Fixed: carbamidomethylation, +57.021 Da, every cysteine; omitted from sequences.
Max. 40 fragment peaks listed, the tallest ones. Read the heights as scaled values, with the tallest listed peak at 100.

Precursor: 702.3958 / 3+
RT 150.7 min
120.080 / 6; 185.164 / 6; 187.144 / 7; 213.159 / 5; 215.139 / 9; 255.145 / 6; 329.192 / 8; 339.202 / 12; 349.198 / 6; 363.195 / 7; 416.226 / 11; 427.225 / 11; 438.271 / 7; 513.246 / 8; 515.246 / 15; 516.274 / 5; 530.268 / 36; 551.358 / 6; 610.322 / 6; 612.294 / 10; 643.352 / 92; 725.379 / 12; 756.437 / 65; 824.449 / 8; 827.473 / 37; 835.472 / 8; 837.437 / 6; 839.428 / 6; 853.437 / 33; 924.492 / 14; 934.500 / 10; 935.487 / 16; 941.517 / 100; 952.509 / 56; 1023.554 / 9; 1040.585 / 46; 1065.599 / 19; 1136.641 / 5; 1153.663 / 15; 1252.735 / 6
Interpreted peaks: 185.164 [internal-VL-CO], 187.144 [a2], 213.159 [internal-VL], 215.139 [b2], 255.145 [y2-NH3], 329.192 [y3], 339.202 [internal-PLQ], 416.226 [y4], 438.271 [internal-PLQV], 513.246 [y5-NH3], 515.246 [b5], 530.268 [y5], 551.358 [internal-PLQVL], 612.294 [b6], 643.352 [y6], 725.379 [b7], 756.437 [y7], 827.473 [y8], 853.437 [b8], 924.492 [y9-NH3], 934.500 [b9-H2O], 935.487 [b9-NH3], 941.517 [y9], 952.509 [b9], 1023.554 [y10-NH3], 1040.585 [y10], 1065.599 [b10], 1136.641 [y11-NH3], 1153.663 [y11], 1252.735 [y12]
Best match: LTGENPLQVLVNAIINSGPR - high, 99%
Elemental formula: C92H157N27O29
Mass error: +0.7 ppm
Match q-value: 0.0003
From protein: Small ribosomal subunit protein uS7 (RPS5, P46782)
Residues: 103-122
Species: Homo sapiens
Observed mass: 2104.166 Da
Termini: one end was not made by the enzyme
Residues the ladder does not order: L1-T2, G3-N5, G18-R20

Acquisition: The origin of the sample is Homo sapiens. The sample was digested using trypsin. Setup: Orbitrap Fusion, HCD.